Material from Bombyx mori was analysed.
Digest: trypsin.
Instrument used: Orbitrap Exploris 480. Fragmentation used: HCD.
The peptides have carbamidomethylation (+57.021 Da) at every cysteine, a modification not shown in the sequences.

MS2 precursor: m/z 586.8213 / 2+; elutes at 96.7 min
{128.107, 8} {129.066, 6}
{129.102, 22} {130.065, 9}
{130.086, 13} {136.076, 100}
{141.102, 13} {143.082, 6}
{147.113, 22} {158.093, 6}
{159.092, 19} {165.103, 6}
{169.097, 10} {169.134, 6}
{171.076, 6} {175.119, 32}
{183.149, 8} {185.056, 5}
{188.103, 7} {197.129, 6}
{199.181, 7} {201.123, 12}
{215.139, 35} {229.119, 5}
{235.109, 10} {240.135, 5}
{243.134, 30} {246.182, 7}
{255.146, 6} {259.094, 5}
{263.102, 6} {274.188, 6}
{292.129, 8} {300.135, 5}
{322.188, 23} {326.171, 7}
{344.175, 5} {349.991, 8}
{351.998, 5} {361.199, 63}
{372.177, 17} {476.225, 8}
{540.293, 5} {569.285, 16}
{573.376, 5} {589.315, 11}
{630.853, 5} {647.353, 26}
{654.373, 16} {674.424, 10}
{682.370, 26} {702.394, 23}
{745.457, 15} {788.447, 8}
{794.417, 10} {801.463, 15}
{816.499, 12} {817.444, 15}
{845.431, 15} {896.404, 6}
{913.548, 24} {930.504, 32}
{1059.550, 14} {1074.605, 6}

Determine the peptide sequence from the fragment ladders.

Neutral precursor mass: 1171.628 Da, from m/z 586.8213 at charge 2+.

Starting from water plus a proton (19.018), the y series reads from the C-terminus:
y1 175.119: +156.101 = R
y2 361.199: +186.080 = W
y3 476.225: +115.026 = D
y4 589.315: +113.090 = L/I
y5 702.394: +113.079 = L/I
y6 801.463: +99.069 = V
y7 930.504: +129.041 = E
y8 1059.550: +129.046 = E
Difference between MH+ and the last y ion: 113.09 = L/I

We read the b series from the N-terminus, starting from a proton (1.007):
b2 243.134: +242.127 = a gap, perhaps E + L/I, or K + N
b3 372.177: +129.043 = E

Record: peptide IEEVLIDWR, matched; mass 1171.624 Da, calculated. The mass differences alone cannot distinguish L from I.

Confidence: 99%
Fragment matches: y1 175.119, y2 361.199, y3 476.225, y4 589.315, y5 702.394, y6 801.463, y7 930.504, y8 1059.550, b2 243.134, b3 372.177, y1-17 158.093, a2 215.139, immonium W 159.092